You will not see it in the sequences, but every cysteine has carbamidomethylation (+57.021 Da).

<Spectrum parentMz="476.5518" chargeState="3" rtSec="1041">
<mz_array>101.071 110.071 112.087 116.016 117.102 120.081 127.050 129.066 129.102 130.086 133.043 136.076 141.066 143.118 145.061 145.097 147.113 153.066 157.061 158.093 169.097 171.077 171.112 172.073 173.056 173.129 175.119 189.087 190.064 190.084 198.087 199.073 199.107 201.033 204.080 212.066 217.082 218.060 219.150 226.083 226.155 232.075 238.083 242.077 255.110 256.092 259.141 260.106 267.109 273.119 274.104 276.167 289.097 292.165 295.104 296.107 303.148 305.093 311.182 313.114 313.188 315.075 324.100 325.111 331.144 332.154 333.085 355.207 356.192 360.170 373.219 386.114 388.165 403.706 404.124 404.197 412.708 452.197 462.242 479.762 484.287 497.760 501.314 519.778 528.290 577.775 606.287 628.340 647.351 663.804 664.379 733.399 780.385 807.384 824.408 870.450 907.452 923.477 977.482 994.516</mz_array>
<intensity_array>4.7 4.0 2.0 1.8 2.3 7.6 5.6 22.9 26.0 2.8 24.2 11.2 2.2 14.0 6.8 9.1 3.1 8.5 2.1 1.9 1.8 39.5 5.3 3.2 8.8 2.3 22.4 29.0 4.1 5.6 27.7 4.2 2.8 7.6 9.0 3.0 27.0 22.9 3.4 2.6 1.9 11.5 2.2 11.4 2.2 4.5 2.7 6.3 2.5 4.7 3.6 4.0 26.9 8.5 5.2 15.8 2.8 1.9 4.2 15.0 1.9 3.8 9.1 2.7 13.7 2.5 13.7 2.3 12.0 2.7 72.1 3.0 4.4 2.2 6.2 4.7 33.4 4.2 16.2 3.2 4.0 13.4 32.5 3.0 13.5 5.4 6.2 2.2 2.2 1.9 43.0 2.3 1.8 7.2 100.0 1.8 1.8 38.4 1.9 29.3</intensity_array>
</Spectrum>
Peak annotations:
m/z 175.119: y1
m/z 276.167: y2
m/z 373.219: y3
m/z 501.314: y4
m/z 664.379: y5
m/z 824.408: y6
m/z 412.708: y6^2
m/z 923.477: y7
m/z 462.242: y7^2
m/z 994.516: y8
m/z 497.760: y8^2
m/z 577.775: y9^2
m/z 606.287: y10^2
m/z 663.804: y11^2
m/z 217.082: b2
m/z 274.104: b3
m/z 158.093: y1-17
m/z 259.141: y2-17
m/z 355.207: y3-18
m/z 356.192: y3-17
m/z 484.287: y4-17
m/z 647.351: y5-17
m/z 807.384: y6-17
m/z 403.706: y6-18^2
m/z 404.197: y6-17^2
m/z 977.482: y8-17
m/z 199.073: b2-18
m/z 256.092: b3-18
m/z 189.087: a2
m/z 143.118: int AV-28
m/z 145.061: int DG-28
m/z 171.112: int AV
m/z 173.056: int DG
m/z 190.064: int GC-28
m/z 199.107: int PT
m/z 204.080: int CA-28
m/z 218.060: int GC
m/z 226.155: int KP
m/z 232.075: int CA
m/z 260.106: int VC
m/z 289.097: int GCA
m/z 292.165: int YK
m/z 296.107: int CY-28
m/z 324.100: int CY
m/z 331.144: int CAV
m/z 333.085: int DGC
m/z 388.165: int GCAV
m/z 404.124: int DGCA
m/z 452.197: int CYK
m/z 112.087: Imm-R-17
m/z 133.043: Imm-C(cam)
m/z 136.076: Imm-Y
Assignment: TDGCAVCYKPTR (very high, 99%)
Mods: only the fixed ones
Molecular formula: C58H94N18O20S2
Theoretical neutral mass: 1426.6333 Da
Precursor error: +0.2 ppm
Explained intensity: 72%
Bonds covered: 11 of 11
Observed mass: 1426.634 Da
Order not fixed by the main ion series: none

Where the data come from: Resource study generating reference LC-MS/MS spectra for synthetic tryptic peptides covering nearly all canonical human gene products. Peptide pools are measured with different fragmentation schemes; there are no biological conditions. Sample details: run type: standard. Ions fragmented via HCD. Source: synthetic peptides.